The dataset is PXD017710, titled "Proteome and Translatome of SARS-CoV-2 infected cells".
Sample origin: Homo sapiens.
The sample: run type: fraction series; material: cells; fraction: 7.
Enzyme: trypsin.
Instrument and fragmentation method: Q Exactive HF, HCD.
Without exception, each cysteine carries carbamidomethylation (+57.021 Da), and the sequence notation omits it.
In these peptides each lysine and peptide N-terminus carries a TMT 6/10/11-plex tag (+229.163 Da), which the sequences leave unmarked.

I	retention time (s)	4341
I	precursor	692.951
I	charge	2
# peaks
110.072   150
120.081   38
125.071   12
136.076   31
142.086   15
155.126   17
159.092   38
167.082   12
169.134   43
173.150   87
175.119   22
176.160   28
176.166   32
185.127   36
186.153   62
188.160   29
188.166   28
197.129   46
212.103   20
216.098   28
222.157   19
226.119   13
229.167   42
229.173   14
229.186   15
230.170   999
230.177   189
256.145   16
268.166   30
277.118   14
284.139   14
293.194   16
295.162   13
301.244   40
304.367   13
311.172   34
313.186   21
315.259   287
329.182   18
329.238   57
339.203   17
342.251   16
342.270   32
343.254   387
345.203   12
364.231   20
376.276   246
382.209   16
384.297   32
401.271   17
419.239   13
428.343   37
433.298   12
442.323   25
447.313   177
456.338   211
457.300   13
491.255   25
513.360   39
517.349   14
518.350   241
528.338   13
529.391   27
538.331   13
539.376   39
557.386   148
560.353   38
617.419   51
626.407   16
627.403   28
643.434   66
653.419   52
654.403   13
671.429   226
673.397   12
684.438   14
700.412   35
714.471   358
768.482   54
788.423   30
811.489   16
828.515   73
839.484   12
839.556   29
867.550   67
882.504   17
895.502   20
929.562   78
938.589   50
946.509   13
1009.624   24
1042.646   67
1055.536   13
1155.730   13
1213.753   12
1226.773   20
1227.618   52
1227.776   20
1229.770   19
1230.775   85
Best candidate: ILTNPVAAK [very strong]
Formula: C58[13C]8H115N13[15N]2O16
Theoretical neutral mass: 1383.8855 Da
Share of listed intensity explained: 69%
Cleavages seen: 8 of 8
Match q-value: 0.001
Peptide ends: one end was not made by the enzyme
Annotation: 169.13 int PV-CO, 197.13 int PV, 212.10 int NP, 216.10 int TN, 230.17 intact tag, 268.17 int PVA, 311.17 int NPV, 315.26 a1, 329.18 int LTN, 339.20 int PVAA, 343.25 b1, 376.28 y1, 382.21 int NPVA, 428.34 a2, 447.31 y2, 456.34 b2, 518.35 y3, 529.39 a3, 539.38 b3-H2O, 557.39 b3, 617.42 y4, 643.43 a4, 653.42 b4-H2O, 654.40 b4-NH3, 671.43 b4, 684.44 precursor-NH3++, 714.47 y5, 768.48 b5, 811.49 y6-NH3, 828.52 y6, 839.56 a6, 867.55 b6, 929.56 y7, 938.59 b7, 1009.62 b8, 1042.65 y8